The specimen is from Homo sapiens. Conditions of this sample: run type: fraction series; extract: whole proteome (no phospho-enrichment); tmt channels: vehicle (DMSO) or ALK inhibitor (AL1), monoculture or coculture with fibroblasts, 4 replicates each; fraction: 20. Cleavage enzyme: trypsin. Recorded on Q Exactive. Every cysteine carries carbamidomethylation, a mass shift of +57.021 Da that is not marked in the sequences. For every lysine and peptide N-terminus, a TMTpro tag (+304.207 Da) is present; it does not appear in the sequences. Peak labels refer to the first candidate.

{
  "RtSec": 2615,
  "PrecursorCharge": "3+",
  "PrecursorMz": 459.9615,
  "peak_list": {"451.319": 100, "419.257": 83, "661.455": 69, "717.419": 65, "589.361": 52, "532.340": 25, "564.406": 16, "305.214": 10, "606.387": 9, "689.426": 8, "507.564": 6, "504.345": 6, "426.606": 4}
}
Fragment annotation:
451.319  y1 +K
564.406  y2 +I
661.455  y3 +P
419.257  b1 +N
532.340  b2 +L
589.361  b3 +G
717.419  b4 +Q
504.345  a2
689.426  a4
305.214  whole tag
Best match: NLGQPIK
Confidence in the match: 99%
Calculated monoisotopic mass: 1376.8637 Da; Precursor error: -0.7 ppm; Matched intensity: 96%; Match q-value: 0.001; Organism: Homo sapiens; Precursor neutral mass: 1376.863 Da